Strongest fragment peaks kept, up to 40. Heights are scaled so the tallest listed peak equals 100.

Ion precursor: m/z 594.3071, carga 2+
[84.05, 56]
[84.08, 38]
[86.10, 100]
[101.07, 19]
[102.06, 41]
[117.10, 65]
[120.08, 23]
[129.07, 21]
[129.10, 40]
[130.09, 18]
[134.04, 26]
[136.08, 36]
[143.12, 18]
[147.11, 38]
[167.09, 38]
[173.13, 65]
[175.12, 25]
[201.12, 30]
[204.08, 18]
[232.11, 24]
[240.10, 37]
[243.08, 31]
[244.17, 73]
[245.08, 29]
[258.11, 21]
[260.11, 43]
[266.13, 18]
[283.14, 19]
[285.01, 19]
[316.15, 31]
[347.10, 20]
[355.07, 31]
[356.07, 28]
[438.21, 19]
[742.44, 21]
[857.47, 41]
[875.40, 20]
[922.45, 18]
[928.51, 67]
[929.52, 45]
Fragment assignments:
y1 +K 147.11
y2 +P 244.17
y7 742.44
y8 +D 857.47
y9 +A 928.51
b2 +VC(cam) 260.11
y1-H2O 129.10
y1-NH3 130.09
a2 232.11
int(C(cam)AD) 347.10
Imm-Q-NH3 84.05
Imm-K-NH3 84.08
Imm-L/I 86.10
Imm-Q 101.07
Peptide: VC(cam)ADVQSALPK
Chance of being right: 99%
PTMs: carbamidomethylation on C2; Calculated mass: 1186.6016 Da; Mass error: -1.7 ppm; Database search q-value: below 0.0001; Organism: Drosophila melanogaster; Measured neutral mass: 1186.600 Da; Order not shown by the fragments: V1-C2, V5-L9

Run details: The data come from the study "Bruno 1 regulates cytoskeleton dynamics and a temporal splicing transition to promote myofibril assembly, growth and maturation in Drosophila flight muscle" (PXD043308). Taxon: Drosophila melanogaster. Conditions of this sample: material: flight muscle. Digestion of the proteins employed trypsin. Instrument and fragmentation method: Q Exactive HF, HCD.